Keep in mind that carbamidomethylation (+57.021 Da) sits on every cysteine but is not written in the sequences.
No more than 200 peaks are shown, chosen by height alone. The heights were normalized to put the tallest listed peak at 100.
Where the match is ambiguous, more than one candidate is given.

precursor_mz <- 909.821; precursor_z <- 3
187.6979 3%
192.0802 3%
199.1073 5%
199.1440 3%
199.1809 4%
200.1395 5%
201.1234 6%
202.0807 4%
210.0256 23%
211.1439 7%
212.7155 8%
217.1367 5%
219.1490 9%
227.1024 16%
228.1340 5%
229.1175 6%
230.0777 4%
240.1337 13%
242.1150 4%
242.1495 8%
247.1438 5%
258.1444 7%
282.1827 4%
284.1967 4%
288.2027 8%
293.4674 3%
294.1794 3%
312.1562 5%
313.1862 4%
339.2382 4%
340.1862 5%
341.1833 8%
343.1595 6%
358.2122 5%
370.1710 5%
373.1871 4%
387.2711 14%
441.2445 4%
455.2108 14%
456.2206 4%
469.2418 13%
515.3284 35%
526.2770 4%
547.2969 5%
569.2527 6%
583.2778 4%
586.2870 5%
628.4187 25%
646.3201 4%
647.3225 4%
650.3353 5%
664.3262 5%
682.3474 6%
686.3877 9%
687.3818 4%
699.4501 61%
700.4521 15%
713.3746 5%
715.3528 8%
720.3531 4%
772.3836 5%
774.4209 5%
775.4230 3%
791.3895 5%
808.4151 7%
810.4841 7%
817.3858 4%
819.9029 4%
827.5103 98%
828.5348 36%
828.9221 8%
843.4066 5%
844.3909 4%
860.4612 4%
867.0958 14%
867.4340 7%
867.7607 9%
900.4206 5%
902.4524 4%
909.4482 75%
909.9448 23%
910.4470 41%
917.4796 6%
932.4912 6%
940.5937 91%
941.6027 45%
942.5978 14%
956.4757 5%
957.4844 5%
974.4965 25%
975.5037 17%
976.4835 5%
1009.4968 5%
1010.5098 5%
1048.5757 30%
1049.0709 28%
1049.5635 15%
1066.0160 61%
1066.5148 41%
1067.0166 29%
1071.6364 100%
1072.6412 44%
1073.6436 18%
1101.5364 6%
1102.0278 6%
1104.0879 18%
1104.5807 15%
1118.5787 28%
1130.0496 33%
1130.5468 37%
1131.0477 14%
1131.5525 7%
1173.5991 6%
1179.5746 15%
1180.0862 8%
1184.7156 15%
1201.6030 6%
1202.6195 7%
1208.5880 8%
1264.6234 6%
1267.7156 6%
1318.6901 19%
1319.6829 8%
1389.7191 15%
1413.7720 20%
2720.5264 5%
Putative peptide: AEKPLFSSNPELDNLMIQAIQVLR picked at isotope +1
Certainty: probable
Runners-up: none close
Elemental formula: C121H200N32O37S | Calculated mass: 2725.4473 Da | Bonds covered: 13 of 23
Peak assignments: 199.1073: int(PE-CO), 200.1395: int(NL-CO), 201.1234: int(LD-CO), 202.0807: int(SN), 211.1439: int(PL), 227.1024: int(PE), 228.1340: int(NL), 229.1175: int(LD), 230.0777: int(DN), 240.1337: int(EK-H2O), 242.1495: int(IQ), 258.1444: int(EK), 288.2027: y2, 312.1562: b3-NH3, 313.1862: int(IQA), 339.2382: int(KPL), 340.1862: int(PEL), 343.1595: int(LDN), 358.2122: int(PLF), 373.1871: int(MIQ), 387.2711: y3, 441.2445: int(QAIQ), 455.2108: int(PELD), 515.3284: y4, 569.2527: int(PELDN), 628.4187: y5, 646.3201: int(PLFSSN), 647.3225: int(PLFSSN) iso1, 686.3877: b6, 699.4501: y6, 700.4521: y6 iso1, 810.4841: y7-NH3, 819.9029: b15-NH3++, 827.5103: y7, 860.4612: b8, 940.5937: y8, 941.6027: y8 iso1, 942.5978: y8 iso2, 956.4757: b9-H2O, 957.4844: b9-H2O iso1, 974.4965: b9, 975.5037: b9 iso1, 1071.6364: y9, 1072.6412: y9 iso1, 1073.6436: y9 iso2, 1184.7156: y10, 1413.7720: y12

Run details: The material is from Homo sapiens. Recorded for this sample: material: lung tissue; clinical group: lung adenocarcinoma tumor; method: nanoLC-MS/MS, Q Exactive Plus, data-dependent, label-free. Proteolysis was carried out with trypsin. For these spectra the fragmentation method was HCD.